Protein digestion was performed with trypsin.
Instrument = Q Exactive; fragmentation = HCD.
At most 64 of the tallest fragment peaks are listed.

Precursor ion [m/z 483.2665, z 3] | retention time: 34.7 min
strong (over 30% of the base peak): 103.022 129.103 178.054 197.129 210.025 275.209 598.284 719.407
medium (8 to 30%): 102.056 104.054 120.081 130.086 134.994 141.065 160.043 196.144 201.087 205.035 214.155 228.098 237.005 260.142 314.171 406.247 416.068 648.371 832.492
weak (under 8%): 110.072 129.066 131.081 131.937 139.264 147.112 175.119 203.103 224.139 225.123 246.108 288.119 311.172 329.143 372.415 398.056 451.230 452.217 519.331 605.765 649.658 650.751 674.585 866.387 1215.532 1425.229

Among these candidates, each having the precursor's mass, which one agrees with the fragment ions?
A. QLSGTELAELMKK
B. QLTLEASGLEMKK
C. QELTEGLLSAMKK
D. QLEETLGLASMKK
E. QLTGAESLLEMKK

A; QLSGTELAELMKK. Matched b and y ions stand at 7 for A, 4 for B, 3 for C, 3 for D and 4 for E.

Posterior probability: 0.99
Peak assignments: 102.056 is imm(E), 104.054 is imm(M), 129.103 is y1-H2O, 130.086 is y1-NH3, 147.112 is y1, 214.155 is a2, 224.139 is b2-H2O, 225.123 is b2-NH3, 228.098 is int. SGT-H2O, 246.108 is int. SGT, 275.209 is y2, 288.119 is int. GTE, 311.172 is b3-H2O, 314.171 is int. ELA, 406.247 is y3, 519.331 is y4, 598.284 is b6-H2O, 648.371 is y5, 719.407 is y6, 832.492 is y7